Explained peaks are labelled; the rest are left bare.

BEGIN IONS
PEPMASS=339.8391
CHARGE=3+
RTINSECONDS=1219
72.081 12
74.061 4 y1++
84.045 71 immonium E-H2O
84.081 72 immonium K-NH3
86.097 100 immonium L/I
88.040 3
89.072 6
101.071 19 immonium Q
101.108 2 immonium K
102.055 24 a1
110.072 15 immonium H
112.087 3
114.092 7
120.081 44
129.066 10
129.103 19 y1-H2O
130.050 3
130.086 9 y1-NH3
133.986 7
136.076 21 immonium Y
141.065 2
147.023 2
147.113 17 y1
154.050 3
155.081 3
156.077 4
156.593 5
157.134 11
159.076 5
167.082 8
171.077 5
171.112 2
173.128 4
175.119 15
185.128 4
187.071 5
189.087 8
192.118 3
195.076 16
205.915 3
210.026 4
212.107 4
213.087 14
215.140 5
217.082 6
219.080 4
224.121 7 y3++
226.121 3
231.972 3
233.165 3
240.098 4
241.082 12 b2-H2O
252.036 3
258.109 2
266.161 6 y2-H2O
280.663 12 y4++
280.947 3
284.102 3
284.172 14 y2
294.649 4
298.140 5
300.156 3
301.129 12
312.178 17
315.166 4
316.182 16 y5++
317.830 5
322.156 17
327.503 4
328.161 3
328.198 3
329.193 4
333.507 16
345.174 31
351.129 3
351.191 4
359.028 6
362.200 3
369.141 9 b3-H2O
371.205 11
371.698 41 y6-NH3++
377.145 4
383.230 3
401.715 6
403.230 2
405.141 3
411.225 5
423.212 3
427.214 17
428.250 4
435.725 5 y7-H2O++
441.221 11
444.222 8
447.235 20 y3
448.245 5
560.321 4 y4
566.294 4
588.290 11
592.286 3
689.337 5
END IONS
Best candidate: EEQALYHK
Est. probability: 0.99
Monoisotopic mass: 1016.4927 Da; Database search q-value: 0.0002; From protein: Small ribosomal subunit protein eS6 (WBGene00278351, A0A2A6CD43); Species: Pristionchus pacificus; Measured neutral mass: 1016.495 Da

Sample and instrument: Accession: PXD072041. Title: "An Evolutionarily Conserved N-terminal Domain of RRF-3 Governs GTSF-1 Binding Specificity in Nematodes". Species in the dataset: Caenorhabditis briggsae and Pristionchus pacificus. The sample: material: whole animals (gravid adults); genotype: wild type; treatment: IgG control (rabbit IgG); time: adult; extract: immunoprecipitation. Protein cleavage by trypsin. MS instrument: Q Exactive Plus | fragmentation: HCD.